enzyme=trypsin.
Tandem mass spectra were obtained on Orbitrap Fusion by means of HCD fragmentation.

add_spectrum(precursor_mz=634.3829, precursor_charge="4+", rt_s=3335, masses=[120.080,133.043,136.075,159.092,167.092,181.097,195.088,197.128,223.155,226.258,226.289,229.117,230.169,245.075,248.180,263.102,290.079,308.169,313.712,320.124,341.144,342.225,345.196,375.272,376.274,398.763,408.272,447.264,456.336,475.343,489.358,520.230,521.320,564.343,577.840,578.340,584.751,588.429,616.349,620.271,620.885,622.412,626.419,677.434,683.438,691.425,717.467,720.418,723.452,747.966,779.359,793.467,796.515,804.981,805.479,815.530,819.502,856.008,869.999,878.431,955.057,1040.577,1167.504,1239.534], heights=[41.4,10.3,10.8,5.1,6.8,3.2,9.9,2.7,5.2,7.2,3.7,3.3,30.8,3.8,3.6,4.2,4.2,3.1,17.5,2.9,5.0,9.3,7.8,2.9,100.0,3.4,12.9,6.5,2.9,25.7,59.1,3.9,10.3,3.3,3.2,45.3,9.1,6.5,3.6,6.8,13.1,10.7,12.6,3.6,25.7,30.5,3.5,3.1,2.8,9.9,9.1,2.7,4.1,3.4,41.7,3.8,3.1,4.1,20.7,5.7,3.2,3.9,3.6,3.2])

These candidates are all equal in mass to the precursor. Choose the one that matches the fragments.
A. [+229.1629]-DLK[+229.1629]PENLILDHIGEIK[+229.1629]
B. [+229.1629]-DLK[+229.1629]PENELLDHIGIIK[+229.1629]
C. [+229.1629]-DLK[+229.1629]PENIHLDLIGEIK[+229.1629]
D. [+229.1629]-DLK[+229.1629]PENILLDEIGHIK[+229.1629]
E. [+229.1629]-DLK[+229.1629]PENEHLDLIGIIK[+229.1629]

D.

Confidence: 99%
Ions assigned: 167.09 -> int GH-28; 195.09 -> int GH; 229.12 -> int LD; 230.17 -> whole tag; 245.08 -> int DE; 308.17 -> int IGH; 313.71 -> y3(2+); 341.14 -> int PEN; 342.23 -> y4(2+); 345.20 -> b1; 376.27 -> y1; 398.76 -> y5(2+); 408.27 -> b3(2+); 489.36 -> y2; 521.32 -> b5(2+); 578.34 -> b6(2+); 626.42 -> y3; 683.44 -> y4; 691.43 -> b8(2+); 720.42 -> b15(3+); 747.97 -> b9(2+); 796.52 -> y5; 805.48 -> b10(2+); 815.53 -> b3; 870.00 -> b11(2+); 955.06 -> b13(2+)